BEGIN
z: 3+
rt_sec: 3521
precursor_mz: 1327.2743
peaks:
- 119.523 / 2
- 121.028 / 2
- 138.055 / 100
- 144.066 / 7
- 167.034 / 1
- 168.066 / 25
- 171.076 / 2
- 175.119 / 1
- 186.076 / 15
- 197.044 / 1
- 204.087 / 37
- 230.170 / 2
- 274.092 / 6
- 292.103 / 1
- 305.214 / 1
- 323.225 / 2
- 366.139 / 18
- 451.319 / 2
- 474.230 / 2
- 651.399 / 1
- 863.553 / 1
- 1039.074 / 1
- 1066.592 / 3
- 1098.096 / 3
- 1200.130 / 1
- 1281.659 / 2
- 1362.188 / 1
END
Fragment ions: nothing assigned
Ranked matches: no confident match

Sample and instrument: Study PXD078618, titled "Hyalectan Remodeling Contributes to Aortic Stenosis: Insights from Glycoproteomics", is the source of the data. The origin of the sample is Homo sapiens. Conditions of this sample: material: aortic valve leaflet; extract: guanidine HCl extract, glycopeptide enriched (HILIC-Z); multiplexed groups: control valve, noncalcified and calcified regions of diseased valve, pooled reference. Proteins were cut into peptides with trypsin. These are HCD spectra acquired on Orbitrap Ascend.